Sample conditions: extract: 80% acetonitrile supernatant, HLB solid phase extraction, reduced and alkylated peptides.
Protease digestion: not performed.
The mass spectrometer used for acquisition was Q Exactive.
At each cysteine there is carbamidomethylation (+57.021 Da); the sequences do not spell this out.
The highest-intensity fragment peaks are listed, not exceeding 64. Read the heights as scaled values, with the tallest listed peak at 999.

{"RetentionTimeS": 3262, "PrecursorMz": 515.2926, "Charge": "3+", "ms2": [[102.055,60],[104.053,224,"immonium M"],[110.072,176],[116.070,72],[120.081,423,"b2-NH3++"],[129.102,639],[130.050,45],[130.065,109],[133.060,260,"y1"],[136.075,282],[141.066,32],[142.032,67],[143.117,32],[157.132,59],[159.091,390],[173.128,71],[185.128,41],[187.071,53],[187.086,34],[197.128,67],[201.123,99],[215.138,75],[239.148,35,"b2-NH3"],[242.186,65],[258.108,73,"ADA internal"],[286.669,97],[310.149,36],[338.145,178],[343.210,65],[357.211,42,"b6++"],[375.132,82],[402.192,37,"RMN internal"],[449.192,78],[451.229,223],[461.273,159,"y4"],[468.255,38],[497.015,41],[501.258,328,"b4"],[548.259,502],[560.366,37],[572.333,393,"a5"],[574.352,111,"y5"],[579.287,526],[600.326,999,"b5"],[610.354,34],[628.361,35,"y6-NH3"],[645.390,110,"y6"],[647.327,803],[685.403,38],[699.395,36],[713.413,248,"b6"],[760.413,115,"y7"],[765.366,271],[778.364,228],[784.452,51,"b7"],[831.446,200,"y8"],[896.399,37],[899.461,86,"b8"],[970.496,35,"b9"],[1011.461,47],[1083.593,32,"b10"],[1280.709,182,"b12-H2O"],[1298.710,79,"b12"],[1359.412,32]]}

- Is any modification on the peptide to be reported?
  No reportable modification.

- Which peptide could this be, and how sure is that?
  VRMNVLADALKSIN
Assignment confidence: firm

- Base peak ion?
  m/z 600.326 corresponds to b5, i.e. the first 5 residues (VRMNV), charge 1+.

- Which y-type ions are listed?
  y1, y4, y5, y6, y7 and y8.